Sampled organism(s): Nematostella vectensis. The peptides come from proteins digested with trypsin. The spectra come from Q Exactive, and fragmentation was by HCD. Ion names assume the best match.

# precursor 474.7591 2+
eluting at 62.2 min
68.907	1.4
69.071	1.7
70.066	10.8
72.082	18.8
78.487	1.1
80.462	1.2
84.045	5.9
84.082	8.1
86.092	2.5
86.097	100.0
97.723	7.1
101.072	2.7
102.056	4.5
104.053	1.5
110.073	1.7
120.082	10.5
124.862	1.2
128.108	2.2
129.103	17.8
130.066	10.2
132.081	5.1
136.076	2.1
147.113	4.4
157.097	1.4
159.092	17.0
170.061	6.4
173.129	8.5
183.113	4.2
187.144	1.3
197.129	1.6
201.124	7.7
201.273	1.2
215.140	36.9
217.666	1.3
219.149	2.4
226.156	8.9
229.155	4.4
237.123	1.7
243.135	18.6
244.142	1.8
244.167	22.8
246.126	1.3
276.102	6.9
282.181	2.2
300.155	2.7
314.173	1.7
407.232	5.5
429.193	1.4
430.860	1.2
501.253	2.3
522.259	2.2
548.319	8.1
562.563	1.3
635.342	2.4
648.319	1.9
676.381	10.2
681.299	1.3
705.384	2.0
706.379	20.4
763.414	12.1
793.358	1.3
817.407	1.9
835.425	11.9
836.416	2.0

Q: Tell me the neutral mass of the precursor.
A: First m/z − 1.00728, then × 2: 947.504 Da.

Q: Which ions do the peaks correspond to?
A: 147.113 = y1 +K; 244.167 = y2 +P; 407.232 = y3 +Y; 522.259 = y4 +D; 635.342 = y5 +L; 706.379 = y6 +A; 835.425 = y7 +E; 243.135 = b2 +IE; 314.173 = b3 +A; 129.103 = y1-H2O; 226.156 = y2-H2O; 817.407 = y7-H2O; 215.140 = a2; 300.155 = int. ALD; 70.066 = imm. P; 84.045 = imm. E-H2O; 84.082 = imm. K-NH3; 86.097 = imm. L/I; 102.056 = imm. E; 136.076 = imm. Y

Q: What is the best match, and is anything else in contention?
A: IEALDYPK (confidence 0.99)

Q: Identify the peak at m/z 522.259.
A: The peak at m/z 522.259 belongs to y4, i.e. the last 4 residues (DYPK), charge 1+.

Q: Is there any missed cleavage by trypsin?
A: Missed sites: 0.

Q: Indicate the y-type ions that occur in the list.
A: y1, y2, y3, y4, y5, y6 and y7.